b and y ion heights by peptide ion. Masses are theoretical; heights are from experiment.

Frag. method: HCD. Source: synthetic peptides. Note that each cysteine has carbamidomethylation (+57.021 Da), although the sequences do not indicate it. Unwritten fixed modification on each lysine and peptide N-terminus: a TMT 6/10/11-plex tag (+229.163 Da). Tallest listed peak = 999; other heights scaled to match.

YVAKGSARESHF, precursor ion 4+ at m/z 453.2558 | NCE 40
166.086 999 y1
303.145 200 y2
390.177 60 y3
393.234 769 b1
431.268 360 b8^3+
460.802 320 b4^2+
473.263 50 y11^3+
474.282 300 b9^3+
489.313 370 b5^2+
492.302 739 b2
503.293 500 b10^3+
519.220 30 y4
532.829 300 b6^2+
548.979 150 b11^3+
563.339 340 b3
568.347 220 b7^2+
624.338 50 y9^2+
659.857 160 y10^2+
709.391 140 y11^2+
710.919 30 b9^2+
754.435 110 b10^2+
890.411 100 y8

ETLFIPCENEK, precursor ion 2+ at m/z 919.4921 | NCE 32
359.213 150 b1
376.276 150 y1
460.260 160 b2
503.247 30 y6^2+
505.318 50 y2
573.345 280 b3
619.361 90 y3
720.413 679 b4
748.404 40 y4
833.497 490 b5
908.435 50 y5
1005.487 999 y6
1090.580 10 b7
1118.571 150 y7
1219.623 20 b8
1265.640 100 y8
1333.666 10 b9
1378.724 40 y9
1462.708 20 b10
1479.771 50 y10

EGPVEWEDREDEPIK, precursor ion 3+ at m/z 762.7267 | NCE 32
293.710 70 y3^2+
359.213 200 b1
376.276 280 y1
416.234 90 b2
480.266 10 y6^2+
489.360 50 y2
558.317 440 y7^2+
586.413 569 y3
612.355 100 b4
615.830 370 y8^2+
664.328 90 b9^2+
680.351 20 y9^2+
715.455 420 y4
728.849 40 b10^2+
741.398 380 b5
773.391 320 y10^2+
786.362 999 b11^2+
830.482 70 y5
837.912 50 y11^2+
850.884 380 b12^2+
887.446 10 y12^2+
899.410 40 b13^2+
927.477 80 b6
935.973 110 y13^2+
955.952 90 b14^2+
959.525 80 y6
964.484 310 y14^2+
1056.520 260 b7
1115.626 10 y7
1171.547 170 b8
1571.718 20 b11

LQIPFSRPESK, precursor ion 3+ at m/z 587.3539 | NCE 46
343.254 420 b1
345.205 30 y4^2+
376.276 120 y1
423.256 10 y5^2+
463.308 250 y2
466.772 10 y6^2+
471.313 999 b2
536.329 10 b7^2+
540.306 20 y7^2+
584.397 390 b3
588.832 70 y8^2+
592.350 110 y3
645.374 20 y9^2+
649.377 10 b9^2+
681.450 10 b4
689.403 400 y4
709.404 20 y10^2+
1079.605 10 y7
1176.657 100 y8
1289.741 10 y9

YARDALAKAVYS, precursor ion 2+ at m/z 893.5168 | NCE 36
269.113 50 y2
393.234 110 b1
464.271 40 b2
620.372 90 b3
674.411 669 b8^2+
697.404 60 y11^2+
709.930 999 b9^2+
735.399 280 b4
759.464 769 b10^2+
796.477 100 y5
806.436 100 b5
840.995 410 b11^2+
867.514 70 y6
919.520 60 b6
980.598 40 y7
990.557 90 b7
1051.635 130 y8
1166.662 50 y9

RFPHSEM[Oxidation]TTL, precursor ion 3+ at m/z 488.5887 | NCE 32
132.102 330 y1
233.150 240 y2
384.229 120 b4^2+
386.271 20 b1
427.745 90 b5^2+
492.267 999 b6^2+
565.784 799 b7^2+
616.308 310 b8^2+
666.832 120 b9^2+
767.451 10 b4